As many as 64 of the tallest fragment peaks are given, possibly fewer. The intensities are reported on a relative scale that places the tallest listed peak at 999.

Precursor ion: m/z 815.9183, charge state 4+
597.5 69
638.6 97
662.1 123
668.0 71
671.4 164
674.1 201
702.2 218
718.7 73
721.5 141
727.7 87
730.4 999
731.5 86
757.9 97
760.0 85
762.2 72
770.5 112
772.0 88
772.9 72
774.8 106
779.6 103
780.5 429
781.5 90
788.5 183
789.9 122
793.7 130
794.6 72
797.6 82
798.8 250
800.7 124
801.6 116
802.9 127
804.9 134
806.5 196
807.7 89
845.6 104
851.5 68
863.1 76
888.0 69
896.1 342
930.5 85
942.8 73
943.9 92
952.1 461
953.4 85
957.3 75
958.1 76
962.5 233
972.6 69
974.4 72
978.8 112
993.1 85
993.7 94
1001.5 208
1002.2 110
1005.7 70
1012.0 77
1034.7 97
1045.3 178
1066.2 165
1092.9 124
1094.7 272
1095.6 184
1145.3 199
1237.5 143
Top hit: KTFPTVNPSTGEVIC[Carbamidomethyl]QVAEGNKEDVDKAVK
How sure: confident, 99%
Mass error: +1.4 ppm | Organism: Mus musculus | Stretches of unproven order: K1-T5, N7-T10, I14-G20, N21-K30
Labelled peaks: {"y18+++": 668.0, "b6": 674.1, "y20+++": 730.4, "y24+++": 863.1, "y25+++": 896.1, "y17-H2O++": 942.8, "y17++": 952.1, "y18++": 1001.5, "y19++": 1066.2, "y20++": 1094.7, "y10": 1145.3}

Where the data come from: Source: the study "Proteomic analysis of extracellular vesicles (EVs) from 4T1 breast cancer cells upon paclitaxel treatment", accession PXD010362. Species of origin: Mus musculus. Recorded for this sample: strain: 4T1; material: extracellular vesicles; treatment: paclitaxel; time: 72 h; medium: EV-depleted medium with 5% FBS. MS used: LTQ Orbitrap Elite. The fragment scans are low resolution (about ±0.5 m/z).